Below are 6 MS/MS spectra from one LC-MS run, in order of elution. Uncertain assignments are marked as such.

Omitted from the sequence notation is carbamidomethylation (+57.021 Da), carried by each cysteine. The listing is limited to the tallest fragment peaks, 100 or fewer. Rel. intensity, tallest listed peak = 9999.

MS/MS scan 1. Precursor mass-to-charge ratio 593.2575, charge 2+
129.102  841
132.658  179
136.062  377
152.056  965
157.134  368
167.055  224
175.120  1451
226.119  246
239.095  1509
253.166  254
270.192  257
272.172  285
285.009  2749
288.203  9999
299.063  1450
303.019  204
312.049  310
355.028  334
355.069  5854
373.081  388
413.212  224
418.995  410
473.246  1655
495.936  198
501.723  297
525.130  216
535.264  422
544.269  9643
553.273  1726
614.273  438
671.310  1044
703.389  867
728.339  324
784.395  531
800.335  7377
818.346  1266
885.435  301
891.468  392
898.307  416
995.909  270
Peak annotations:
ion	m/z
y1	175.120
y2	288.203
b2	270.192
b7	898.307
y7-H3PO4	818.346
b2-NH3	253.166
b5-H3PO4	614.273
b7-H3PO4	800.335
p-H3PO4²⁺	544.269
Proposed sequence: LRCDS(ph)ADLR
Estimated probability: 75%

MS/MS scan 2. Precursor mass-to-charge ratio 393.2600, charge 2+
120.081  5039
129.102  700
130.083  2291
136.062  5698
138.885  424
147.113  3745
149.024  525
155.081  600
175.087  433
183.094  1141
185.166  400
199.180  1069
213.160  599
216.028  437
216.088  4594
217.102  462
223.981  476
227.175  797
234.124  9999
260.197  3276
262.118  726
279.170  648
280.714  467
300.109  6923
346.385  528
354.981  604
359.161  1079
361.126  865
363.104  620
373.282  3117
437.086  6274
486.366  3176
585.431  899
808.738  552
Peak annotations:
ion	m/z
y1	147.113
y2	260.197
y3	373.282
y4	486.366
y5	585.431
y1-H2O	129.102
Proposed sequence: EAVLLLK
Estimated probability: 90%
Formula: C37H68N8O10
Theoretical neutral mass: 784.5058 Da

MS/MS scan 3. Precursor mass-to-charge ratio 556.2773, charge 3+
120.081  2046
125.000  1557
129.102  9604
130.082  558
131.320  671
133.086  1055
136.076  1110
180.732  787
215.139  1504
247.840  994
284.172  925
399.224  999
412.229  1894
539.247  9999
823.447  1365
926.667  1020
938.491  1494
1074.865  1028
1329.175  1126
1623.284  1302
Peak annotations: -
Proposed sequence: no peptide assigned

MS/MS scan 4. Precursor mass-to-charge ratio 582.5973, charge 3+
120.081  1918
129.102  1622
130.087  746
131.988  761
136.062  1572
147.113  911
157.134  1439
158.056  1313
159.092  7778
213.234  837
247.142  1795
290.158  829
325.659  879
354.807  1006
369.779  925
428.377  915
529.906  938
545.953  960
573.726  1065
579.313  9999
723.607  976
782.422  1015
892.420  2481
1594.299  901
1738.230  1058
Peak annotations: -
Proposed sequence: no reliable match

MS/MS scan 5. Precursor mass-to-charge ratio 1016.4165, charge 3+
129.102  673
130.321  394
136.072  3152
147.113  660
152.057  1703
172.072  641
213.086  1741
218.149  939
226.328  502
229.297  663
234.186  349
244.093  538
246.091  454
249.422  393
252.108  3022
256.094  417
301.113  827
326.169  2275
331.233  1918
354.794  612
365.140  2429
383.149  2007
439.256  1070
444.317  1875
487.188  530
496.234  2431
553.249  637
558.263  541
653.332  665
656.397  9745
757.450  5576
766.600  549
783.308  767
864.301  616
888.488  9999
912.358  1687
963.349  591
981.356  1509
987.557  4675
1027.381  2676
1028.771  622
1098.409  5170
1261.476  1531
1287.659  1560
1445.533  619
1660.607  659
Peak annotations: -
Proposed sequence: none found

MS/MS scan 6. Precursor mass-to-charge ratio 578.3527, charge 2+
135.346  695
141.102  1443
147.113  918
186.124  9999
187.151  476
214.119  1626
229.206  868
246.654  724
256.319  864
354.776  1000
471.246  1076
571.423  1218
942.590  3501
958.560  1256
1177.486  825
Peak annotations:
ion	m/z
y1	147.113
y5	571.423
y8	942.590
b2	214.119
a2	186.124
internal VEEL	471.246
Proposed sequence: NVEELVIVLK
Estimated probability: 75%

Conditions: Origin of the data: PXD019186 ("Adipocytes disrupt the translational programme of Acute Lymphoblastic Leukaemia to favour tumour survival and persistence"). Origin (species): Homo sapiens. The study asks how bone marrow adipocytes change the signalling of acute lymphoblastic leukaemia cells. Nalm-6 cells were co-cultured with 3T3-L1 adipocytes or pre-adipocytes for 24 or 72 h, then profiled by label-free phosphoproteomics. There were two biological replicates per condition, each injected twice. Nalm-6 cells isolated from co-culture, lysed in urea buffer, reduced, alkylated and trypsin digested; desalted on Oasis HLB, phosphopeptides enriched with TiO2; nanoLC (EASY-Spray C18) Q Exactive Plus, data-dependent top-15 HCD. Conditions of this sample: strain: Nalm-6; material: leukaemia cells isolated from co-culture; health: acute lymphoblastic leukaemia; medium: RPMI 1640 with 10% FBS; extract: phosphopeptides (TiO2 enrichment). Proteolysis was carried out with trypsin.